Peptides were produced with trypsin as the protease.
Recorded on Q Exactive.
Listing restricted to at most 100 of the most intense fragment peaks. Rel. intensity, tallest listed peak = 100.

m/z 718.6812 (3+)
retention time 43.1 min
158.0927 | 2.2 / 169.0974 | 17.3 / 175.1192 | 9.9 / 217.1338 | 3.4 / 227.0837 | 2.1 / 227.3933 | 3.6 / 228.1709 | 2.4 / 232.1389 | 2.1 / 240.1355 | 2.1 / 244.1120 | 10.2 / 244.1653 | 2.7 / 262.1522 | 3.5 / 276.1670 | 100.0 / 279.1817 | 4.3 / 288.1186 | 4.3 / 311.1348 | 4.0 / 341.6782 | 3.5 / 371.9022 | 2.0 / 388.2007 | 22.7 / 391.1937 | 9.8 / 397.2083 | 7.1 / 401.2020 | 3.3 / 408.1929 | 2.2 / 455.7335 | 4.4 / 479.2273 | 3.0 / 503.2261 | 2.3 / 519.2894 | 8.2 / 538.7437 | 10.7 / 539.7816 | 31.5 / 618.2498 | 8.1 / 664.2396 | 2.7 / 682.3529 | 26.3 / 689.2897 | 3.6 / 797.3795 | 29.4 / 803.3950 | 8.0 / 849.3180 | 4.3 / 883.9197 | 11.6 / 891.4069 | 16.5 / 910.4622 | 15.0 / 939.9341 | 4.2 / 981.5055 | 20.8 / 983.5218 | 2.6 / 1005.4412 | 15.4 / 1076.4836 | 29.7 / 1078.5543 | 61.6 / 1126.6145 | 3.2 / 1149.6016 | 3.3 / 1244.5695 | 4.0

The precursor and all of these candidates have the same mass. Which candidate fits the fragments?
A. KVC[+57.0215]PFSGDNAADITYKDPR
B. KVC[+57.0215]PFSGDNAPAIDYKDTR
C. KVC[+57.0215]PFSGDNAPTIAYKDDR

Option B. b and y ions matched in the spectrum: 12 for A, 23 for B and 13 for C.

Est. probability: 99%
Peaks accounted for: y1-NH3 = 158.09; internal AP = 169.10; y1 = 175.12; b2 = 228.17; internal APA = 240.14; y2 = 276.17; y5^2+ = 341.68; b3 = 388.20; y3 = 391.19; internal PAID = 397.21; y7^2+ = 455.73; b9^2+ = 503.23; y4 = 519.29; b10^2+ = 538.74; y9^2+ = 539.78; internal PFSGDN = 618.25; y5 = 682.35; y6 = 797.38; y16^2+ = 883.92; b8 = 891.41; y7 = 910.46; b17^2+ = 939.93; y8 = 981.51; b9 = 1005.44; b10 = 1076.48; y9 = 1078.55; y10 = 1149.60; b12 = 1244.57